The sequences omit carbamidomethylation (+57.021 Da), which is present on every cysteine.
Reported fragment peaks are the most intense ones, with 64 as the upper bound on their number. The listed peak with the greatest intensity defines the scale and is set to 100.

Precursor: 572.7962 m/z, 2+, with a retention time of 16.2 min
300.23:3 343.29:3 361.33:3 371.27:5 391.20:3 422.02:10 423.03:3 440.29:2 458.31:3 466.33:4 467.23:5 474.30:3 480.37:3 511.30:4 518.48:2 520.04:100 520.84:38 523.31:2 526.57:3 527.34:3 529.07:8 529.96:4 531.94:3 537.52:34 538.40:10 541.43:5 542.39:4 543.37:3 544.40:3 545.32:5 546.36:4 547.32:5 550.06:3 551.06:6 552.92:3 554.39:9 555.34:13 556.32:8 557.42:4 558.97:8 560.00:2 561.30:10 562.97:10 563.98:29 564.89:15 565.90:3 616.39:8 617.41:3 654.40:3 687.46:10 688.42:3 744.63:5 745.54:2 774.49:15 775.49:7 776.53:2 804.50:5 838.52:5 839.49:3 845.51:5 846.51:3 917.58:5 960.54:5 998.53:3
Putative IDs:
1) SPDASAAADIVK (99%)
Modified residues: none | Calculated monoisotopic mass: 1143.5772 Da | Bonds covered: 8 of 11 | From protein: Hypothetical_protein_-_conserved (LINF_050008400, A0A6L0WIK2) | Position in protein: 208-219 | Species: Leishmania infantum | Observed mass: 1143.578 Da
Peak identities: b3 at 300.23, a4 at 343.29, b4 at 371.27, b5-H2O at 440.29, b5 at 458.31, y4 at 474.30, b6-H2O at 511.30, y5-H2O at 527.34, y5 at 545.32, precursor-H2O++ at 563.98, y6 at 616.39, y6 isotope at 617.41, y7 at 687.46, y7 isotope at 688.42, y8 at 774.49, y8 isotope at 775.49, y9 at 845.51, y9 isotope at 846.51, y10 at 960.54, b11 at 998.53

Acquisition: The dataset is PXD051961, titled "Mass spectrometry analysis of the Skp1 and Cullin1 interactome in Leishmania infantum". Taxonomy: Leishmania infantum. Recorded for this sample: material: promastigote cells; genotype: parental Cas9 T7 (untagged control); treatment: anti-myc pull-down, no bait (control); extract: anti-myc immunoprecipitate, on-bead tryptic digest. The digest was prepared with trypsin. Which instrument and fragmentation? LTQ Orbitrap Velos and CID. Fragment masses are of low resolution, good to about 0.5 m/z.